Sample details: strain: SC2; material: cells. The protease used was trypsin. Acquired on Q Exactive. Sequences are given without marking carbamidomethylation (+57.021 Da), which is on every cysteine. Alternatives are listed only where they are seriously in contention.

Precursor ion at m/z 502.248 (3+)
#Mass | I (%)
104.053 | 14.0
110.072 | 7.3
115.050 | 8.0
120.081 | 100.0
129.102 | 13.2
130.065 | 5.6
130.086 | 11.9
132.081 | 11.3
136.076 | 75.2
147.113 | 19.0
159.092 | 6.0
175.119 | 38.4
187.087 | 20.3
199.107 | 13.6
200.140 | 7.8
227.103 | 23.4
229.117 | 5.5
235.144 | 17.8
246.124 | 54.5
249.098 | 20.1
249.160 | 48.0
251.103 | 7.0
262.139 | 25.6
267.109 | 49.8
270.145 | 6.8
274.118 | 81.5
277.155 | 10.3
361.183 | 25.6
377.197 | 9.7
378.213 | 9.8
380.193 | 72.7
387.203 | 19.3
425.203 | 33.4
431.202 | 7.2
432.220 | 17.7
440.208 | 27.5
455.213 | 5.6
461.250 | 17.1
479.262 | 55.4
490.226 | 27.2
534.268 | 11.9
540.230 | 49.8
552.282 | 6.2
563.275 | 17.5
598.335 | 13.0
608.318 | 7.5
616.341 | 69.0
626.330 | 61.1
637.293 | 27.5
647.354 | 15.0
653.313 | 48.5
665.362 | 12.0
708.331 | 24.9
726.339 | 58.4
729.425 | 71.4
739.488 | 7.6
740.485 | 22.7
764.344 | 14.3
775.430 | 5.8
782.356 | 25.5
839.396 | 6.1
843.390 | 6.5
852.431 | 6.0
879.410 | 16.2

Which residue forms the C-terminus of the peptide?
K (lysine).

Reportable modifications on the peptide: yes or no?
The answer is no.

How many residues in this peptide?
12 amino acid residues.

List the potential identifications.
  EHIVFPEIDYDK	0.99

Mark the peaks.
120.081  imm F
136.076  imm Y
380.193  b_3
626.330  b_5
479.262  b_4
267.109  b_2
540.230  y_4
653.313  y_5
425.203  y_3
440.208  y_7 2+
262.139  y_2
782.356  y_6
227.103  int. PE
249.098  b_2-H2O
147.113  y_1
563.275  y_9 2+
461.250  b_4-H2O
879.410  y_7
764.344  y_6-H2O
199.107  int. PE-CO
129.102  y_1-H2O
598.335  a_5
130.086  y_1-NH3
608.318  b_5-H2O
110.072  imm H
431.202  y_7-H2O 2+
852.431  b_7
455.213  int. PEID
229.117  int. ID